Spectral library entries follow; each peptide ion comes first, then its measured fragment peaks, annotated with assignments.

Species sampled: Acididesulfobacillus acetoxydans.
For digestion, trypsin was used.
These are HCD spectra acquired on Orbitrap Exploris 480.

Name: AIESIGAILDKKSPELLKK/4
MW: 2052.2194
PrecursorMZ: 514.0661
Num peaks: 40
102.056 111 imm(E)
129.103 508 y1-H2O
130.088 72 y1-NH3
143.119 67
147.113 168 y1
157.134 999 a2
173.129 249 SI-CO internal
183.114 242 SI-H2O internal
185.094 75 SP internal
185.129 267 b2
199.073 94 ES-H2O internal
201.125 129 SI internal
217.084 87 ES internal
312.160 96
369.180 133
383.218 67
440.220 85
499.310 88
535.855 90 y9++
544.390 77
552.024 92
556.830 73
585.334 100
593.370 88 y10++
597.363 75
614.393 96
617.706 269
649.910 190 y11++
697.439 68 y12-H2O++
706.451 203 y12++
714.493 88
727.471 122 y6
741.969 127 y13++
770.482 781 y14++
814.505 129 y7
827.022 144 y15++
843.539 120
870.555 96
871.042 110
930.566 194
Estimated confidence: very high, 99%